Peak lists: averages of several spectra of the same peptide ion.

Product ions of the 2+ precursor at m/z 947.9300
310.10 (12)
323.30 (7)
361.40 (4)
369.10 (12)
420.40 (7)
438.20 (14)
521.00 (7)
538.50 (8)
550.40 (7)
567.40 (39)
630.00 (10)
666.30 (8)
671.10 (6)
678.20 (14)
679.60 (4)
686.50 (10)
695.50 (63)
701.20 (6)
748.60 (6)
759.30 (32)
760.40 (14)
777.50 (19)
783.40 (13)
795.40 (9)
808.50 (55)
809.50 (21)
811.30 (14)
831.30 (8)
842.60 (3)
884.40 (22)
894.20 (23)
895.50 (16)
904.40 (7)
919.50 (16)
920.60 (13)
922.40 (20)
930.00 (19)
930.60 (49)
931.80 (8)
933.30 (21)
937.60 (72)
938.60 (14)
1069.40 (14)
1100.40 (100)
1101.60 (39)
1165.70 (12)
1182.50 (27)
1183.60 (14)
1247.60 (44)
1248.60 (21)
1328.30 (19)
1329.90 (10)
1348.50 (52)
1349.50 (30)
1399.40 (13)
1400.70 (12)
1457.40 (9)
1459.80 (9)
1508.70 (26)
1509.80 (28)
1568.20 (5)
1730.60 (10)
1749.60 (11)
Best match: EGSIC[Carbamidomethyl]TFYELQEQYK
ID confidence: almost certain
Molecular formula: C84H123N19O29S | Calculated mass: 1893.8455 Da | Explained intensity: 64% | Taxon: Schizosaccharomyces pombe | Order taken from the database: E1-S3, Y14-K15
Peak annotations: y2 (310.10), b4-H2O (369.10), y3-H2O (420.40), y3 (438.20), y4-NH3 (550.40), y4 (567.40), y5-NH3 (678.20), y5 (695.50), b7-H2O (777.50), b7 (795.40), y6 (808.50), y6 iso1 (809.50), y12^2 (811.30), y7-H2O (919.50), y7 (937.60), y7 iso1 (938.60), b9-H2O (1069.40), y8 (1100.40), y8 iso1 (1101.60), b10-H2O (1182.50), b10-H2O iso1 (1183.60), y9 (1247.60), y9 iso1 (1248.60), y10 (1348.50), y10 iso1 (1349.50), b12 (1457.40), y11 (1508.70), y11 iso1 (1509.80)

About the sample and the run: Sample origin: Schizosaccharomyces pombe. Fragmented using CID. Low-resolution MS/MS; allow 0.5 m/z on fragment masses.